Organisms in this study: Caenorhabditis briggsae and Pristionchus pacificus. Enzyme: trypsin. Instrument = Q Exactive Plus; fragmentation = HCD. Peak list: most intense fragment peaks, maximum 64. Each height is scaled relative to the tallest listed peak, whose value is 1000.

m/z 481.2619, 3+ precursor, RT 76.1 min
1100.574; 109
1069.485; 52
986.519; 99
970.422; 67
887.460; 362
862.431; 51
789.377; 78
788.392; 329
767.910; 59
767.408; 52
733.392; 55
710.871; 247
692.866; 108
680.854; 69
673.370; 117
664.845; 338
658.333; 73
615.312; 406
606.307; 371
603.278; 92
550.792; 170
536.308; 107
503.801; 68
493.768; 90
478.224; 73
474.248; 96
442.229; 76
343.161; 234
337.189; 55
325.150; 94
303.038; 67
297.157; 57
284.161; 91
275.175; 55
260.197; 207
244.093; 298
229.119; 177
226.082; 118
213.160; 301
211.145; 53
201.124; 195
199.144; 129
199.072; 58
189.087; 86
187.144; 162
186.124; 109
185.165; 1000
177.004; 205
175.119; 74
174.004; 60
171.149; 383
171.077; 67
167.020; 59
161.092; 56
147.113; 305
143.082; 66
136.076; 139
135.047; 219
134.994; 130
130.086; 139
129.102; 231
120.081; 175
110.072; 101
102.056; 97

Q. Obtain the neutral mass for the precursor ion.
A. Neutral mass = 3 × (m/z − 1.00728) = 1440.764 Da.

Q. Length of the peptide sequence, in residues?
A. 12 residues.

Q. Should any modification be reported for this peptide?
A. No, none.

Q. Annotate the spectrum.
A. 147.113 [y1+ +K]; 260.197 [y2+ +L]; 536.308 [y4+ +FE]; 673.370 [y5+ +H]; 337.189 [y5++]; 788.392 [y6+ +D]; 887.460 [y7+ +V]; 986.519 [y8+ +V]; 493.768 [y8++]; 1100.574 [y9+ +N]; 550.792 [y9++]; 615.312 [y10++ +E]; 664.845 [y11++ +V]; 213.160 [b2+ +IV]; 129.102 [y1-H2O+]; 130.086 [y1-NH3+]; 606.307 [y10-H2O++]; 185.165 [a2+]; 171.149 [int VV-CO]; 199.144 [int VV]; 201.124 [int VE-CO]; 226.082 [int EN-H2O]; 229.119 [int VE]; 244.093 [int EN]; 325.150 [int VEN-H2O]; 343.161 [int VEN]; 442.229 [int VENV]; 102.056 [imm. E]; 110.072 [imm. H]; 120.081 [imm. F]

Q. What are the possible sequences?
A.
1. IVENVVDHFELK - 99%

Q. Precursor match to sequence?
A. Compared with the calculated m/z (481.2610), the error amounts to +1.8 ppm.